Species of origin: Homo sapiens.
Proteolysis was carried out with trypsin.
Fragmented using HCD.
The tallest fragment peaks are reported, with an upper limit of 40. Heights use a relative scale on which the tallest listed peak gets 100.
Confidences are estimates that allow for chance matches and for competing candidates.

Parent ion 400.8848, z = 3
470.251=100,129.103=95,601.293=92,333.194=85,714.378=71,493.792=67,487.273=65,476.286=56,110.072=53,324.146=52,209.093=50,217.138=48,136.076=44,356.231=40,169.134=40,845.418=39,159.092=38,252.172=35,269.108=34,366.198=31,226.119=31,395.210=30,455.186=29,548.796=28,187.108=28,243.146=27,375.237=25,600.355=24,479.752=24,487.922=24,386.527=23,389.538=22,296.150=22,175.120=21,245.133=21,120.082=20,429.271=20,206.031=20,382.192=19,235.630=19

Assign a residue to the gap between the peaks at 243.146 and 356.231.
Measured gap 113.085 versus residue mass 113.084: a match to leucine or isoleucine (L/I).

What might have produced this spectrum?
NKLMIMHWK
P(correct): 99%
Other contenders: n/a

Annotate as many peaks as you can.
110.072 [immonium H] | 129.103 [y1-H2O+] | 159.092 [immonium W] | 217.138 [internal-LM-CO] | 226.119 [b2-NH3+] | 235.630 [y3++] | 243.146 [b2+] | 245.133 [internal-LM] | 269.108 [internal-MH] | 296.150 [internal-HW-CO] | 324.146 [internal-HW] | 333.194 [y2+] | 356.231 [b3+] | 366.198 [b6++] | 382.192 [internal-IMH] | 395.210 [precursor-NH3+++] | 455.186 [internal-MHW] | 470.251 [y3+] | 479.752 [y7++] | 487.273 [b4+] | 600.355 [b5+] | 601.293 [y4+] | 714.378 [y5+] | 845.418 [y6+]

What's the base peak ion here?
That's y3+ at m/z 470.251, in other words the last 3 residues (HWK), charge 1+.

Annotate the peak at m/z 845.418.
The peak at m/z 845.418 is y6+: the last 6 residues (MIMHWK), charge 1+.

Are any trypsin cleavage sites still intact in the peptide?
1 missed: after K2.